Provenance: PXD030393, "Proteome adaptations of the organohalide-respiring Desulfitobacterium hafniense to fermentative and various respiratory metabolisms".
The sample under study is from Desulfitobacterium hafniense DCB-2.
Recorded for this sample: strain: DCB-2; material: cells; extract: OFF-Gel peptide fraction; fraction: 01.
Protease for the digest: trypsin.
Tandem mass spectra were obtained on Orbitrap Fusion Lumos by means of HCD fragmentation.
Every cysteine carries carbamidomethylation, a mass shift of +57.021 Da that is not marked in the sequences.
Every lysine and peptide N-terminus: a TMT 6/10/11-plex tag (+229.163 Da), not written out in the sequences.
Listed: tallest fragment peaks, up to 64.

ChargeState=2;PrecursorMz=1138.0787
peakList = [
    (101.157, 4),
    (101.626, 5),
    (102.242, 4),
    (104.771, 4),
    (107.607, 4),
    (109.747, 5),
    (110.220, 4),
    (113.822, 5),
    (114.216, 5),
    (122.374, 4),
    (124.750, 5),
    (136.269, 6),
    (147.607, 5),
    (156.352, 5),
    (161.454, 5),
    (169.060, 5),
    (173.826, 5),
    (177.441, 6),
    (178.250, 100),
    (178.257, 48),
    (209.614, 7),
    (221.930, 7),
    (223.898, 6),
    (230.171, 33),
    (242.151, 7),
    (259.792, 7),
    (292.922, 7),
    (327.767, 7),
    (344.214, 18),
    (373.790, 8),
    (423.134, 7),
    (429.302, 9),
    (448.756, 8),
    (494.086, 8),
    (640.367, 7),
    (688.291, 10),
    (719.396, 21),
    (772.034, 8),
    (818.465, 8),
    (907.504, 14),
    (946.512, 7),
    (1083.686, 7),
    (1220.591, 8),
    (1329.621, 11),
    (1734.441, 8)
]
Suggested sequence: NLFDVQCFDLQAVASYR [0.90]
PTMs: only the fixed ones | Molecular formula: C99[13C]4H156N25[15N]O30S | Theoretical neutral mass: 2274.1306 Da | Precursor mass error: +5.4 ppm | Explained intensity: 23% | Bond coverage: 5 of 16 | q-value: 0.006 | Source protein: Citrate lyase alpha chain (Dhaf_4206, B8FTX1) | Protein positions: 330-346 | Order not fixed by the main ion series: L2-D4, C7-D9, L10-R17
Peak labels: 230.171 is tag ion, 344.214 is b1, 429.302 is a2, 719.396 is b4, 818.465 is b5, 907.504 is y8, 1329.621 is y11